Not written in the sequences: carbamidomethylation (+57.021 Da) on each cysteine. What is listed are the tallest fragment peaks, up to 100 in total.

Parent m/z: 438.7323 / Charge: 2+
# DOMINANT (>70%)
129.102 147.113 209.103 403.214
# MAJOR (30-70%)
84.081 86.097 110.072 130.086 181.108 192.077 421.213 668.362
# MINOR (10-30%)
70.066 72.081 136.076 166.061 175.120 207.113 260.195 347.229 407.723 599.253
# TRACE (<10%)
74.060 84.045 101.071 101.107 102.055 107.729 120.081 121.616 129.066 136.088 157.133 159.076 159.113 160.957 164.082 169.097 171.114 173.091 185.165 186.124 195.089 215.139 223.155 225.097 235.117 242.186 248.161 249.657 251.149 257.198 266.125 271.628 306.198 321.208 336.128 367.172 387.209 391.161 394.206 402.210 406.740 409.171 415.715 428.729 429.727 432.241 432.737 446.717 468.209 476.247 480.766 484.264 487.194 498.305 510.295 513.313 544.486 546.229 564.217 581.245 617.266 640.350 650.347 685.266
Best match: AHGTYSIK (confident)
Elemental formula: C39H61N11O12
Theoretical neutral mass: 875.4501 Da
Matched intensity: 68%
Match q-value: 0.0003
Measured neutral mass: 875.450 Da
Residues the ladder does not order: none
Assigned peaks: 74.060: imm. T | 84.081: imm. K-NH3 | 86.097: imm. L/I | 101.107: imm. K | 110.072: imm. H | 129.102: y1-H2O | 130.086: y1-NH3 | 136.076: imm. Y | 147.113: y1 | 159.076: int(GT) | 181.108: a2 | 195.089: int(HG) | 209.103: b2 | 242.186: y2-H2O | 260.195: y2 | 266.125: b3 | 347.229: y3 | 367.172: b4 | 394.206: y7-H2O++ | 403.214: y7++ | 409.171: int(GTYS) | 429.727: p-H2O++ | 510.295: y4 | 599.253: b6-H2O | 617.266: b6 | 650.347: y6-H2O | 668.362: y6

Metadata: Peptides were generated by digestion with trypsin.